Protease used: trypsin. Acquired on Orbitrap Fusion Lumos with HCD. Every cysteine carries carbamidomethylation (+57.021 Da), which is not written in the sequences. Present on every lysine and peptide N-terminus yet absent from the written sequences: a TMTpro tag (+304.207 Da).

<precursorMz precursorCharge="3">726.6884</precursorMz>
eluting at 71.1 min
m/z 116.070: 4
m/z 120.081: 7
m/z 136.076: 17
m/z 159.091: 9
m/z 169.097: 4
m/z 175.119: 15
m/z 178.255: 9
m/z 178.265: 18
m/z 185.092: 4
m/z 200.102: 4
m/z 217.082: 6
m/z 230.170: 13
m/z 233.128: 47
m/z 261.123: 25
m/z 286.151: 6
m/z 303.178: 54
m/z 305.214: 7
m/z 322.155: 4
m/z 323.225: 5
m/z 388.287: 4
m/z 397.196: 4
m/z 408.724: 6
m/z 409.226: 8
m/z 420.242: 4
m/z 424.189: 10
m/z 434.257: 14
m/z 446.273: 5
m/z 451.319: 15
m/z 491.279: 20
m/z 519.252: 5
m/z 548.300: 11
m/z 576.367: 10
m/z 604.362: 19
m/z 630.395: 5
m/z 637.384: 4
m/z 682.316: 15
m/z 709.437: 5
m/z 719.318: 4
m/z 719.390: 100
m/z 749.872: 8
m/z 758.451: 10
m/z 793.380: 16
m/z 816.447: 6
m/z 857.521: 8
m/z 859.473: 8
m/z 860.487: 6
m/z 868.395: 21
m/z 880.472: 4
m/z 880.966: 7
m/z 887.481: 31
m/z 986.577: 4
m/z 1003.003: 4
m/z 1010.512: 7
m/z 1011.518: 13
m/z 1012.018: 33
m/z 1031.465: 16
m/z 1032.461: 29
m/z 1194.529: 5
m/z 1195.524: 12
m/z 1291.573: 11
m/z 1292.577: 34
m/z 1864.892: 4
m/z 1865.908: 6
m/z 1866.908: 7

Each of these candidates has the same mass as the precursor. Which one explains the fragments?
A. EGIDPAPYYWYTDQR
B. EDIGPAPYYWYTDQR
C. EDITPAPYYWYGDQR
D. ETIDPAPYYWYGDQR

Pick A, EGIDPAPYYWYTDQR. Number of matched b and y ions: 14 for A, 12 for B, 3 for C and 3 for D.

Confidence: 99%
Peak annotations:
  719.390 b4
  303.178 y2
  233.128 internal PY-28
  887.481 b6
  261.123 internal PY
  868.395 y6
  491.279 b2
  604.362 b3
  136.076 imm. Y
  1031.465 y7
  682.316 y5
  175.119 y1
  434.257 b1
  1291.573 y9
  576.367 a3
  424.189 internal PYY
  159.091 imm. W
  305.214 intact tag
  286.151 y2-17
  217.082 internal TD
  816.447 b5
  1194.529 y8
  519.252 y4
  169.097 internal PA